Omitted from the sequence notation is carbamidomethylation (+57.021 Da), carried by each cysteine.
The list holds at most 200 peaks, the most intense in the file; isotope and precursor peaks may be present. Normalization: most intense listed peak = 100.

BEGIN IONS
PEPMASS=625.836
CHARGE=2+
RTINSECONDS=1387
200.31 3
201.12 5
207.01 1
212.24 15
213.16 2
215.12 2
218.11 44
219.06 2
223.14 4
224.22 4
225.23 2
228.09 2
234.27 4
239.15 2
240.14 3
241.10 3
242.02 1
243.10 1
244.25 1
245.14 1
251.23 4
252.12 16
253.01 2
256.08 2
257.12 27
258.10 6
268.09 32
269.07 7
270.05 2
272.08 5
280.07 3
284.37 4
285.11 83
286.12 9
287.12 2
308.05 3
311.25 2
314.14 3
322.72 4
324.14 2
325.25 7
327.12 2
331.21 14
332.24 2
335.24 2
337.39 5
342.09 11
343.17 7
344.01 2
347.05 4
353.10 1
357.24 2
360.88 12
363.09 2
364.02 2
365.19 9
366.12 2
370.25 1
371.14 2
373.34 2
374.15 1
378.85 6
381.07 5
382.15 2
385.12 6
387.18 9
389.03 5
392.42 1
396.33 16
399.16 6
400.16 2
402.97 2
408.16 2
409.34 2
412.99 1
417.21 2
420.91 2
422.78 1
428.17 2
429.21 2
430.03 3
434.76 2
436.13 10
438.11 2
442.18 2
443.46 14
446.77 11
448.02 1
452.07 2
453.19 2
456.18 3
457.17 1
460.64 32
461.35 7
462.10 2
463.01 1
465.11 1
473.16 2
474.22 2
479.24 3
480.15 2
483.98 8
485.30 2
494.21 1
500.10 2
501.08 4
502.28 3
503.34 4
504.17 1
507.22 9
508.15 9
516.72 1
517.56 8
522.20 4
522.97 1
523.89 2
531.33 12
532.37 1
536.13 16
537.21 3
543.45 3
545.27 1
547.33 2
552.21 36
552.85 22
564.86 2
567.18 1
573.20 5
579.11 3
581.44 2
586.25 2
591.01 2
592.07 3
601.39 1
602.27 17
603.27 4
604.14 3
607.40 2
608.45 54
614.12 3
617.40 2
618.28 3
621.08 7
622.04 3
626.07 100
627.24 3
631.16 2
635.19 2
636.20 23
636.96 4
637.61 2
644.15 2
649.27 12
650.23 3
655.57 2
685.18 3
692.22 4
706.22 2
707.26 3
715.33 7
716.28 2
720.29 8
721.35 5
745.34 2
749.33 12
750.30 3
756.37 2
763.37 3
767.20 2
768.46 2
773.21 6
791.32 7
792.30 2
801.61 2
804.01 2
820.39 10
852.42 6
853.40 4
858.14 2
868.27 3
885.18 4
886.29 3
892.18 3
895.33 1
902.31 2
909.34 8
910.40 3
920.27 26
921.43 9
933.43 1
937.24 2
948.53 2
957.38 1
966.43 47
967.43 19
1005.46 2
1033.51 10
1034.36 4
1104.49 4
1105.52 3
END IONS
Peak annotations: 285.11: b2, 966.43: y10, 218.11: y2, 552.21: y11(2+), 460.64: b9(2+), 257.12: a2, 920.27: b9, 967.43: y10 13C, 602.27: y6, 536.13: b5, 396.33: b8(2+), 331.21: y3, 360.88: b7(2+), 531.33: y5, 649.27: b6, 342.09: b3, 1033.51: b10, 921.43: b9 13C, 508.15: a5, 909.34: y9, 720.29: b7, 483.98: y10(2+), 715.33: y7, 325.25: b6(2+), 791.32: b8, 399.16: b4, 852.42: y8, 201.12: y2-NH3, 1104.49: b11, 853.40: y8 13C, 603.27: y6 13C, 1034.36: b10 13C, 910.40: y9 13C, 1105.52: b11 13C, 650.23: b6 13C, 537.21: b5 13C, 716.28: y7 13C, 442.18: y4-H2O, 948.53: y10-H2O, 324.14: b3-H2O, 371.14: a4, 792.30: b8 13C, 400.16: b4 13C, 532.37: y5 13C
ID: FHGGHIAAEIAK
Reliability: confident
Mods: none; Elemental formula: C57H87N17O15; Calculated monoisotopic mass: 1249.6568 Da; Share of listed intensity explained: 44%; Bonds covered: 11 of 11; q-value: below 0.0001; Neutral mass: 1249.657 Da; Residues the ladder does not order: none

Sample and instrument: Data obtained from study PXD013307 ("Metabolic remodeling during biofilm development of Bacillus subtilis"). Material from Bacillus subtilis subsp. subtilis NCIB 3610 = ATCC 6051 = DSM 10 was analysed. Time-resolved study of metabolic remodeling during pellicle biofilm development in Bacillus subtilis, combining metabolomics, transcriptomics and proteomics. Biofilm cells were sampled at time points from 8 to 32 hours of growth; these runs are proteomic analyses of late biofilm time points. Sample conditions: strain: NCIB 3610; material: pellicle biofilm cells; time: 28 h. enzyme=trypsin. Ion dissociation was performed by HCD. Fragment m/z values are accurate only to about 0.5.